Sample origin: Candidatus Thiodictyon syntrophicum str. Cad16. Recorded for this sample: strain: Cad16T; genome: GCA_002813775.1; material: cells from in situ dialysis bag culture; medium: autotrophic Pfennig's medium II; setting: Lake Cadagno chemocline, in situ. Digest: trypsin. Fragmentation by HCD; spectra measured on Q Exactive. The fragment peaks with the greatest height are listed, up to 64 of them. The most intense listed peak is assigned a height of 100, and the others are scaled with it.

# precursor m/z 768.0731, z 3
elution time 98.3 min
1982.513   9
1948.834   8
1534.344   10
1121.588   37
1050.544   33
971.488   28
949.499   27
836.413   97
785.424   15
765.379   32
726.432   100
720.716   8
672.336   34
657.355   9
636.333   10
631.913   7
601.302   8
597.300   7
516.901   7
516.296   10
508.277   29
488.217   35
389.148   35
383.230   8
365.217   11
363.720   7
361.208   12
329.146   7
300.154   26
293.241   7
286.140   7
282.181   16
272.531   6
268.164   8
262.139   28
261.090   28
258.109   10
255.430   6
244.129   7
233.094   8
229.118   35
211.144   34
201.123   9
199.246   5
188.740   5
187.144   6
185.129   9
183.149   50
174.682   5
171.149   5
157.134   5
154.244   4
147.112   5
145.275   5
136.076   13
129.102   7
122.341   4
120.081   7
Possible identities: {"MEQVLALDAPIATLAEQFVDK": "almost certain, 99%"}
Precursor mass error: +2.1 ppm | Intensity explained: 73% | Backbone bonds with an ion: 17 of 20 | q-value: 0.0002 | From protein: Glutamine--fructose-6-phosphate aminotransferase [isomerizing] (glmS, A0A2K8UG33) | Residues: 446-466 | Neutral mass: 2301.197 Da | Stretches of unproven order: M1-E2, D8-A9, P10-I11
Matched peaks: 120.081 = Imm-F; 129.102 = y1-H2O; 147.112 = y1; 157.134 = int LA-CO; 183.149 = int PI-CO; 185.129 = int LA; 201.123 = int LD-CO; 211.144 = int PI; 229.118 = int LD; 233.094 = a2; 244.129 = y2-H2O; 258.109 = int EQ; 261.090 = b2; 262.139 = y2; 282.181 = int API; 300.154 = int ALD; 329.146 = int AEQ; 361.208 = y3; 383.230 = int PIAT; 389.148 = b3; 488.217 = b4; 508.277 = y4; 601.302 = b5; 636.333 = y5; 657.355 = y12-H2O(2+); 672.336 = b6; 765.379 = y6; 785.424 = b7; 836.413 = y7; 949.499 = y8; 971.488 = b9; 1050.544 = y9; 1121.588 = y10